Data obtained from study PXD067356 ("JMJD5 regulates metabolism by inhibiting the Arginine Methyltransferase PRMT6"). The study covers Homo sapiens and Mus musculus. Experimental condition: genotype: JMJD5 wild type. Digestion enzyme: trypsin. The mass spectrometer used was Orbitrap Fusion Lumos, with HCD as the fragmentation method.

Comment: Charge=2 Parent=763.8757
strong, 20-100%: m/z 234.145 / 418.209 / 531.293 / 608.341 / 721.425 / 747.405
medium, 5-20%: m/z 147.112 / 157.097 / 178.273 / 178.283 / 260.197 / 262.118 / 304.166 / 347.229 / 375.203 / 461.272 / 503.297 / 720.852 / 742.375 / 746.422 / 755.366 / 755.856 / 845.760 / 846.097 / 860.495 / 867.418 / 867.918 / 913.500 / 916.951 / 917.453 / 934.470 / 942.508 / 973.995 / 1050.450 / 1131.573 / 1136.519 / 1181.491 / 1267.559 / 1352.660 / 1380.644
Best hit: [Carbamyl]-MSLNERFTNMLK, 35% / QC[Carbamidomethyl]GKAFTC[Carbamidomethyl]LNSLK, 10%
Another sequence also explains some of the peaks.
Precursor neutral mass: 1525.737 Da
What each peak is (top candidate):
m/z 147.112: y1
m/z 260.197: y2
m/z 755.366: prec-NH3++
m/z 1136.519: b9
m/z 1267.559: b10
m/z 1380.644: b11